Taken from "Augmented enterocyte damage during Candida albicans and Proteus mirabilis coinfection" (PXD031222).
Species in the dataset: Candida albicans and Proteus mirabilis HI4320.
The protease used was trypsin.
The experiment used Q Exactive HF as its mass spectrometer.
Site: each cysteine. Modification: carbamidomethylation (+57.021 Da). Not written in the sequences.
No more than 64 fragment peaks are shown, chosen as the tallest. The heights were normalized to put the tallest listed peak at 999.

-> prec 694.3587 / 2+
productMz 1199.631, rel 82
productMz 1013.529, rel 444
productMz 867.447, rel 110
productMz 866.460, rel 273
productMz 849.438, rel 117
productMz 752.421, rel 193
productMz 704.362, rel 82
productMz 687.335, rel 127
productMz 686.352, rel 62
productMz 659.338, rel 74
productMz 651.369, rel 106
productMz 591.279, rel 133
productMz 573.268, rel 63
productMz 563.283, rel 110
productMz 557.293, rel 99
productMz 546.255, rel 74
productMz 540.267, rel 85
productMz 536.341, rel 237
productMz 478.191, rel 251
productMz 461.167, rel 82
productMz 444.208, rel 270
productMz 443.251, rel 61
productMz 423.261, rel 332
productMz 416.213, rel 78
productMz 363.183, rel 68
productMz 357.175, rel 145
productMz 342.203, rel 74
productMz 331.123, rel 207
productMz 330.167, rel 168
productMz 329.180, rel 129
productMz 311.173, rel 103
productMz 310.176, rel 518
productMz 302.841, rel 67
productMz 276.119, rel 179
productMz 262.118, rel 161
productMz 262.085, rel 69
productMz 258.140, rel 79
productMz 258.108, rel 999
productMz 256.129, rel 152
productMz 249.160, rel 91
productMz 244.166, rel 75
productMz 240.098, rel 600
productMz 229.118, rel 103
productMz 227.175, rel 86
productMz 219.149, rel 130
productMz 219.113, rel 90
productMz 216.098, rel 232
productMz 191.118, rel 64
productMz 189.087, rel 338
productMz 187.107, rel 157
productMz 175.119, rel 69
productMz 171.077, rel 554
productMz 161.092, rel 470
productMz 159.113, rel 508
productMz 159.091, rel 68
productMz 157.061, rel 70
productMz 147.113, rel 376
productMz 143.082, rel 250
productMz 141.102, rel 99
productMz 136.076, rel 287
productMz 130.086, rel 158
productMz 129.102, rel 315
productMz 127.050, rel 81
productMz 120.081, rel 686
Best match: TSSVFNTDLLYK [almost certain, 99%]
PTMs: none
Calculated mass: 1386.7031 Da
Precursor error: -0.2 ppm
Bonds covered: 10 of 11
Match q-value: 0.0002
Protein: Fumarate reductase flavoprotein subunit (frdA, B4EWY7)
Precursor neutral mass: 1386.703 Da
Termini: one end was not made by the enzyme
Residues the ladder does not order: T1-S2
Peak identities:
m/z 120.081: immonium F
m/z 129.102: y1-H2O
m/z 130.086: y1-NH3
m/z 136.076: immonium Y
m/z 147.113: y1
m/z 159.113: int SV-CO
m/z 161.092: a2
m/z 171.077: b2-H2O
m/z 187.107: int SV
m/z 189.087: b2
m/z 216.098: int NT
m/z 227.175: int LL
m/z 229.118: int DL
m/z 258.108: b3-H2O
m/z 262.118: int FN
m/z 276.119: b3
m/z 310.176: y2
m/z 330.167: int TDL
m/z 331.123: int NTD
m/z 342.203: int DLL
m/z 357.175: b4-H2O
m/z 423.261: y3
m/z 443.251: int TDLL
m/z 444.208: int NTDL
m/z 478.191: int FNTD
m/z 536.341: y4
m/z 651.369: y5
m/z 752.421: y6
m/z 849.438: y7-NH3
m/z 866.460: y7
m/z 1013.529: y8
m/z 1199.631: y10